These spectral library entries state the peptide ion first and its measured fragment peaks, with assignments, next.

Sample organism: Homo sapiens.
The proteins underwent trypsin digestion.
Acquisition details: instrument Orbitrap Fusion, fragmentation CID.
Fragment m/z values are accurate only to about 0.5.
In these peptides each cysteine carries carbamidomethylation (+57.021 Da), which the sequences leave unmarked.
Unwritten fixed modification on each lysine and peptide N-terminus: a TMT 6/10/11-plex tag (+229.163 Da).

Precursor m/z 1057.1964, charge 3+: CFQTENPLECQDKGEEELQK
- [390.16, 103] <b(1)>
- [709.90, 1000] <y(8)++>
- [710.69, 130]
- [746.23, 115] <y(4)>
- [767.27, 139] <y(9)++>
- [875.13, 95] <y(5)>
- [895.24, 264] <b(5)>
- [911.14, 301] <y(11)++>
- [911.90, 140]
- [938.74, 96]
- [944.12, 100]
- [970.83, 102]
- [974.11, 99]
- [975.96, 136] <y(12)++>
- [994.31, 101]
- [999.31, 184]
- [1002.71, 138]
- [1005.76, 110]
- [1009.17, 421] <b(6)>
- [1010.35, 339] <b(6) isotope>
- [1012.15, 125]
- [1015.66, 120]
- [1017.19, 109]
- [1019.72, 137]
- [1021.00, 412]
- [1023.12, 184]
- [1024.51, 340]
- [1025.18, 183]
- [1025.91, 249]
- [1027.26, 134]
- [1029.00, 149]
- [1032.63, 232] <y(13)++>
- [1033.58, 108]
- [1037.31, 213]
- [1038.51, 249]
- [1039.36, 216]
- [1041.05, 102]
- [1080.99, 509] <y(14)++>
- [1129.22, 103]
- [1137.83, 217] <y(15)++>
- [1138.56, 180]
- [1147.87, 144] <b(15)++>
- [1212.37, 241] <b(16)++>
- [1252.39, 180]
- [1253.27, 193] <y(17)++>
- [1262.66, 108]
- [1276.93, 133] <b(17)++>
- [1308.81, 100]
- [1317.04, 129] <y(18)++>
- [1348.58, 190] <b(9)>
- [1390.58, 217] <y(19)++>
- [1397.52, 241] <b(19)++>
- [1398.30, 118]
- [1412.62, 91]
- [1419.07, 122]
- [1471.01, 249]
- [1498.04, 258]
- [1499.69, 121]
- [1506.55, 394]
- [1507.57, 809]
- [1508.48, 369]
- [1509.92, 125]
- [1751.84, 422] <b(12)>
- [1752.76, 280] <b(12) isotope>
Estimated confidence: 99%